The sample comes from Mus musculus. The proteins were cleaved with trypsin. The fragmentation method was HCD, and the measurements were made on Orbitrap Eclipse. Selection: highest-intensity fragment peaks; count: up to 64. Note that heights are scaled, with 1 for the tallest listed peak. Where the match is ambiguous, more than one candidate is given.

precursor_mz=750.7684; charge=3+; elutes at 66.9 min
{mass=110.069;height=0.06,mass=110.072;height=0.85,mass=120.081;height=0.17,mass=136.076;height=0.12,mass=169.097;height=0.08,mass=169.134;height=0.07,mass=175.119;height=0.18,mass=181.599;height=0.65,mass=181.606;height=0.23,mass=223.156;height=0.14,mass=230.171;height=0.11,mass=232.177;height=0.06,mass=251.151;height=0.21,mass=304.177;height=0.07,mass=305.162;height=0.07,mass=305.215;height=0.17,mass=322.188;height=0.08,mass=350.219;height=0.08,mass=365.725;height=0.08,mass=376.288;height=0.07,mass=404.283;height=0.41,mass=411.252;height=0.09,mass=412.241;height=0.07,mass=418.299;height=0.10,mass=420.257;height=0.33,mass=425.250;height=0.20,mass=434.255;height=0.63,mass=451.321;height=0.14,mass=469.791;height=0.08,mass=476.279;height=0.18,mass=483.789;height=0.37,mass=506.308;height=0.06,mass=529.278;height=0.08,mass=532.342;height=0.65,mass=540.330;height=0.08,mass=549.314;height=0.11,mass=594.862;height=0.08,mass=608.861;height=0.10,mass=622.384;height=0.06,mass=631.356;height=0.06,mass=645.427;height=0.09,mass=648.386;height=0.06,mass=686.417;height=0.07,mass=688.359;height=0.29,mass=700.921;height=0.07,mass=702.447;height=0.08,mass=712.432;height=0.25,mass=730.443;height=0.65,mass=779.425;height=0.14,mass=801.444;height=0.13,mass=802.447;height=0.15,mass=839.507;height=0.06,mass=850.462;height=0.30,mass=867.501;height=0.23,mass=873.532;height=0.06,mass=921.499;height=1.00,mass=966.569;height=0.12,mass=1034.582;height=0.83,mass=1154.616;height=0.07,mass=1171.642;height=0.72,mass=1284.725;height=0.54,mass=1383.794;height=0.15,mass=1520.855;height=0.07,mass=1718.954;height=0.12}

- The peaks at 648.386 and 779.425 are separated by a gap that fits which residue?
  Taking the difference yields 131.039, in agreement with methionine (M), residue mass 131.040.

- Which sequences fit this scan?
  (+304.21)-VQPTHVIHLAAMVGGLFR
Certainty: 99%

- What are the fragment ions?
  175.12 is y1, 322.19 is y2, 549.31 is y5, 648.39 is y6, 779.43 is y7, 850.46 is y8, 921.50 is y9, 1034.58 is y10, 1171.64 is y11, 1284.73 is y12, 1383.79 is y13, 1520.86 is y14, 1718.95 is y16, 404.28 is b1, 532.34 is b2, 730.44 is b4, 867.50 is b5, 434.26 is b5²⁺, 966.57 is b6, 483.79 is b6²⁺, 540.33 is b7²⁺, 608.86 is b8²⁺, 700.92 is b10²⁺, 304.18 is y2-H2O, 305.16 is y2-NH3, 631.36 is y6-NH3, 1154.62 is y11-NH3, 802.45 is y15-H2O²⁺, 712.43 is b4-H2O, 425.25 is b5-H2O²⁺, 376.29 is a1, 702.45 is a4, 839.51 is a5, 223.16 is internal-IH-CO, 251.15 is internal-IH, 350.22 is internal-HVI, 110.07 is imm(H), 120.08 is imm(F), 305.22 is cleaved tag

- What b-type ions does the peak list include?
  b1, b2, b4, b5, b6, b7, b8 and b10.